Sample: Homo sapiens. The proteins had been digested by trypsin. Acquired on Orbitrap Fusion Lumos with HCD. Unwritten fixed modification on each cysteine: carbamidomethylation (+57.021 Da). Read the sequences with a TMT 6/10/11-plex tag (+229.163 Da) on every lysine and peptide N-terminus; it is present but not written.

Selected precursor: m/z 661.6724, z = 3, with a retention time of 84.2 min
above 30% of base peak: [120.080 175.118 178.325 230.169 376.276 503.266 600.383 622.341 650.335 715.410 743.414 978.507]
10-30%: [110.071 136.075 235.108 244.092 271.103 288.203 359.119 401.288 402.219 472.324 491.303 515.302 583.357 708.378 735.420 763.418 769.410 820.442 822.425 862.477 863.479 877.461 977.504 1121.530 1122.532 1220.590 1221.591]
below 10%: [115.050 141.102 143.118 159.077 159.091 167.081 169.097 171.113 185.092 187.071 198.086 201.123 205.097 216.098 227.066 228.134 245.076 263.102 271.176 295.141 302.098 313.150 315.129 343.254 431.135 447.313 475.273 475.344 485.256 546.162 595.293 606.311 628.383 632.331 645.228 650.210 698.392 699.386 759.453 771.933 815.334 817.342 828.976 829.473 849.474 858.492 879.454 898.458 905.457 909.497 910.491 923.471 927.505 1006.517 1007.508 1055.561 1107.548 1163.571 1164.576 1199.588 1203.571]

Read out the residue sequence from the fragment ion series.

Taking the precursor at m/z 661.6724 with its charge of 3+, we get a neutral mass of 1981.995 Da.

y ions, from the C-terminus, starting at water plus a proton (19.018):
y1 175.118: +156.100 = R
y2 288.203: +113.085 = L/I
y3 401.288: +113.085 = L/I
y4 472.324: +71.036 = A
y5 600.383: +128.059 = Q
y6 715.410: +115.027 = D
y7 862.477: +147.067 = F
y8 977.504: +115.027 = D
y(n) 1163.571: +186.067 = a mass that would fit W, or A + D, or E + G
y(n) 1220.590: +57.019 = G
Remaining mass between the last y ion and MH+: 762.41 = a stretch of undetermined residues

b series (read from the N-terminus; start 1.007, a proton):
b2 402.219: +401.212 = a mass that would fit D + G, after taking off the terminal +229.16
b3 503.266: +101.047 = T
b4 650.335: +147.069 = F
b5 763.418: +113.083 = L/I
b6 820.442: +57.024 = G
b7 877.461: +57.019 = G
b9 1121.530: +244.069 = a mass that would fit D + E, or M(+15.99) + P

Joining the ladders at b 877.461 and y 977.504: 129.04 = E

The steps fix [401.212]TFLGGEDFDQALLR, where a mass stands for residues that they leave open. Mass does not tell L from I, so L stands for either.

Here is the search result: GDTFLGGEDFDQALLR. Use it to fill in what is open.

Gap 401.212 -> [+229.1629]-GD (401.211)
The whole peptide comes to 1981.995 Da, against 1981.995 measured.

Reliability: 0.99
What each peak is:
ion	m/z
b4	650.335
imm. F	120.080
b3	503.266
a4	622.341
whole tag	230.169
y5	600.383
y6	715.410
y1	175.118
b5	763.418
y7	862.477
b2	402.219
y8	977.504
b6	820.442
y2	288.203
y4	472.324
b7	877.461
a5	735.420
y11	1220.590
DF-CO internal	235.108
GGED internal	359.119
DQ internal	244.092
b9	1121.530
y5-NH3	583.357
y3	401.288
GE internal	187.071
y10 isotope	1164.576
DF internal	263.102
y10	1163.571
GED internal	302.098
ED-H2O internal	227.066
ED internal	245.076
b3-H2O	485.256
a3	475.273
GG internal	115.050
y2-NH3	271.176
DQA internal	315.129
LG-CO internal	143.118
y11-NH3	1203.571
LG internal	171.113
DQ-CO internal	216.098
GE-CO internal	159.077
LGG internal	228.134